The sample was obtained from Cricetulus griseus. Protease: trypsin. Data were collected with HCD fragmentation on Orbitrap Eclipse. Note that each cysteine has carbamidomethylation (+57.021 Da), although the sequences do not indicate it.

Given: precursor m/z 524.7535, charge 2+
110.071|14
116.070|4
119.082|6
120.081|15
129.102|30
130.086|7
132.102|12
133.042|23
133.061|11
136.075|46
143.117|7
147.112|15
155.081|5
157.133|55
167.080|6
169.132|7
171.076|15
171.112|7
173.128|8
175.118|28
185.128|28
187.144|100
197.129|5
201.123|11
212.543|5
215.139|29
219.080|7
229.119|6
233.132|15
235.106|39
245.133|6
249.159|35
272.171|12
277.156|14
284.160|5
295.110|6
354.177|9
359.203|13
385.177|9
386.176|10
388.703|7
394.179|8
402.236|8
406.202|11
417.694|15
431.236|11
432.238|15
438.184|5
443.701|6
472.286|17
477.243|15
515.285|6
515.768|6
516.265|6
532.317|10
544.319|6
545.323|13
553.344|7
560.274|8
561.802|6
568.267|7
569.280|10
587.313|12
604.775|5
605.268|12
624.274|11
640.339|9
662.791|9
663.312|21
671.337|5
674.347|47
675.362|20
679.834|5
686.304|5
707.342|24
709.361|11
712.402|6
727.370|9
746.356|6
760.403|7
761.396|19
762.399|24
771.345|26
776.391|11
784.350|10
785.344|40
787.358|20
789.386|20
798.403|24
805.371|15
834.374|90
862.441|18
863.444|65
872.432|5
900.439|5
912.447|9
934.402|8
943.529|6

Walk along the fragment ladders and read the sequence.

The precursor has m/z 524.7535 and charge 2+, which gives a neutral mass of 1047.492 Da.

y ladder, read from the C-terminal end, beginning with water plus a proton (19.018):
y1 175.118: +156.100 = R
y2 272.171: +97.053 = P
y3 359.203: +87.032 = S
y4 472.286: +113.083 = L/I
y5 587.313: +115.027 = D
y6 674.347: +87.034 = S
y7 834.374: +160.027 = C(+57.02)
Between the last y ion and the whole peptide (MH+): 214.13 = maybe L/I + T; order not shown

Combined: <214.13>CSDLSPR. These steps give only the mass of each gap. Read L as L or I.

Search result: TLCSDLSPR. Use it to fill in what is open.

214.13: TL, 214.132 by calculation
The whole peptide comes to 1047.502 Da, against 1047.492 measured.

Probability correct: 99%
Assignments: 133.042 = immonium C(cam), 175.118 = y1, 187.144 = a2, 197.129 = b2-H2O, 215.139 = b2, 272.171 = y2, 359.203 = y3, 417.694 = y7²⁺, 472.286 = y4, 587.313 = y5, 674.347 = y6, 834.374 = y7
Probably co-isolated: RPISADSAIM(ox)NPASK (3+), giving 147.112 = y1, 402.236 = y4, 640.339 = b6, 663.312 = y6, 727.370 = b7, 776.391 = y7, 798.403 = b8